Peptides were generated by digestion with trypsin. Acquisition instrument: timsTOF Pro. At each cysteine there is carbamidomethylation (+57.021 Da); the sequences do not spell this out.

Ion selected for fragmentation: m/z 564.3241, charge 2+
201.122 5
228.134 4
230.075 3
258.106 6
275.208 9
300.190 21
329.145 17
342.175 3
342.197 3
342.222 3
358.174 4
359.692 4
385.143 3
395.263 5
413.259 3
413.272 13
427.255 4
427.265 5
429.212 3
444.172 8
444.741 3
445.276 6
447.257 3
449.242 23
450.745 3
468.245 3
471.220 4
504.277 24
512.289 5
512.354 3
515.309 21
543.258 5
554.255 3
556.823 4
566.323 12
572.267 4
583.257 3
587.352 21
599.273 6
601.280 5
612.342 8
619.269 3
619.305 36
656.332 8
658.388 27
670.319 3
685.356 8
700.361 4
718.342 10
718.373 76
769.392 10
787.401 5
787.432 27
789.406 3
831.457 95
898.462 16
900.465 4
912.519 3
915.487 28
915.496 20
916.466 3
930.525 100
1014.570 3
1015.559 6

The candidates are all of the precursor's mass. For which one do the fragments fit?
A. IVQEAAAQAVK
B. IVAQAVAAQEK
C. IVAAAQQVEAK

Which one? A, IVQEAAAQAVK.

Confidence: high, 99%
Marked peaks:
300.190  y3-NH3+
329.145  internal-QEA
342.175  internal-AAAQ
427.265  y4-H2O+
445.276  y4+
449.242  y9-H2O++
587.352  y6+
612.342  b6+
658.388  y7+
787.432  y8+
898.462  y9-NH3+
915.487  y9+
1014.570  y10+